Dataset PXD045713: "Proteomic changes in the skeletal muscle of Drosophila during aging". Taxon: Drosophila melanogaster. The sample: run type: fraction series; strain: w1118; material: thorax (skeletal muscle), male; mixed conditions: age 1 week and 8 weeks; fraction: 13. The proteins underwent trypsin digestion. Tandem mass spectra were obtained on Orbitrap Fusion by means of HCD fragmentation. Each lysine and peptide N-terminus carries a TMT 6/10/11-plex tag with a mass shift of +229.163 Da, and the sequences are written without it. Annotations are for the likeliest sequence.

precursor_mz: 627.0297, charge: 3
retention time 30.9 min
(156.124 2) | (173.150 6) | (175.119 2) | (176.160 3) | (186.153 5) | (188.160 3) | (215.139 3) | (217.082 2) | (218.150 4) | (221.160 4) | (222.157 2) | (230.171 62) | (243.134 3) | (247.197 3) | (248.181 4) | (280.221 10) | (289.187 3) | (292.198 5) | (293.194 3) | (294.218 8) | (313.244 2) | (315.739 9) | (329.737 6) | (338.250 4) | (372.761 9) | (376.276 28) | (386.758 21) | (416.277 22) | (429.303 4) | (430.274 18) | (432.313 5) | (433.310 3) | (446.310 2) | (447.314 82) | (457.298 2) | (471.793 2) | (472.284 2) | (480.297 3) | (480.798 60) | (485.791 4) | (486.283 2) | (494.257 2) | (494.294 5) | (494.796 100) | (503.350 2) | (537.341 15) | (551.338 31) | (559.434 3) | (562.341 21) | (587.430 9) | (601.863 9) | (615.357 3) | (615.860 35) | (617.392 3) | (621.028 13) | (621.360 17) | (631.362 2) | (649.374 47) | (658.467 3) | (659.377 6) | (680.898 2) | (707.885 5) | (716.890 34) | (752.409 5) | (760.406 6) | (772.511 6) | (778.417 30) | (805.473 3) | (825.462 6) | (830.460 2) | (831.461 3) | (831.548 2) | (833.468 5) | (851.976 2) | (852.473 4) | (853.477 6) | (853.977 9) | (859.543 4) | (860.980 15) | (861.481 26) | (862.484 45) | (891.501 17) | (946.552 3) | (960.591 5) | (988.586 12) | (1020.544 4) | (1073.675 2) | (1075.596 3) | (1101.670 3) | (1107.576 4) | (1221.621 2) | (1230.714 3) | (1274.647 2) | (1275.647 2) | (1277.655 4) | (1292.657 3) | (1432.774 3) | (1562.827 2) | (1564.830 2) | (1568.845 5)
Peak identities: [(376.276, "y1+"), (447.314, "y2+"), (562.341, "y3+"), (649.374, "y4+"), (778.417, "y5+"), (891.501, "y6+"), (1020.544, "y7+"), (1107.576, "y8+"), (1221.621, "y9+"), (1292.657, "y10+"), (587.430, "b1+"), (294.218, "b1++"), (658.467, "b2+"), (329.737, "b2++"), (772.511, "b3+"), (386.758, "b3++"), (859.543, "b4+"), (430.274, "b4++"), (988.586, "b5+"), (494.796, "b5++"), (1101.670, "b6+"), (551.338, "b6++"), (1230.714, "b7+"), (615.860, "b7++"), (659.377, "b8++"), (1432.774, "b9+"), (716.890, "b9++"), (752.409, "b10++"), (429.303, "y2-H2O+"), (631.362, "y4-H2O+"), (760.406, "y5-H2O+"), (1274.647, "y10-H2O+"), (485.791, "b5-H2O++"), (486.283, "b5-NH3++"), (707.885, "b9-H2O++"), (559.434, "a1+"), (831.548, "a4+"), (960.591, "a5+"), (1073.675, "a6+"), (621.028, "parent-H2O+++"), (621.360, "parent-NH3+++"), (215.139, "int EL-CO"), (217.082, "int SE"), (243.134, "int EL"), (230.171, "intact tag"), (1275.647, "y10-H2O+ 13C")]
Assignment: KANSELESDAK 0.99
Chemical formula: C72[13C]12H142N17[15N]3O27
Calculated monoisotopic mass: 1878.0667 Da
Explained intensity: 65%
Bonds covered: 10 of 10
Order not fixed by the main ion series: none